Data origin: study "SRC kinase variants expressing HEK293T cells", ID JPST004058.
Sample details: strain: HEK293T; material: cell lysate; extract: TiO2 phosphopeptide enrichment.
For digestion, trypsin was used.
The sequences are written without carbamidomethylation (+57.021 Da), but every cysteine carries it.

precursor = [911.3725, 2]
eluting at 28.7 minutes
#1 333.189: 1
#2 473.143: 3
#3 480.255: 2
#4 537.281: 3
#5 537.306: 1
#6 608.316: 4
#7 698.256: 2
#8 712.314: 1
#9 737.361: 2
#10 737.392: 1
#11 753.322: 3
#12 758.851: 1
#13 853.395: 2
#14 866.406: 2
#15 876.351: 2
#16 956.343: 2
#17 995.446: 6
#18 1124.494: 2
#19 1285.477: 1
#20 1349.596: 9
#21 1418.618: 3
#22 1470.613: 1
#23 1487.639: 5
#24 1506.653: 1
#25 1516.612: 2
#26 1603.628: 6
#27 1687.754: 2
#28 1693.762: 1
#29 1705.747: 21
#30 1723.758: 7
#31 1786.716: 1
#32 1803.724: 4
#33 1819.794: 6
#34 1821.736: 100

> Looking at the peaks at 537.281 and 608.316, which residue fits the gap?
The observed gap, 71.035, agrees with the residue mass of alanine (A), 71.037.

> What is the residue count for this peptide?
Its length is 16 residues.

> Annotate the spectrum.
333.189	y3+
480.255	y4+
537.281	y5+
608.316	y6+
737.361	y7+
866.406	y8+
995.446	y9+
1124.494	y10+
1349.596	y12+
1516.612	y13+
1603.628	y14+
473.143	b4+
698.256	b6+
956.343	b8+
1285.477	b11+
1418.618	y13-H3PO4+
753.322	y14-H3PO4++
1821.736	precursor+

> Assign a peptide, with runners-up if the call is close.
AFSS(ph)PQEEEEAGFTGR
Chance of being right: 95%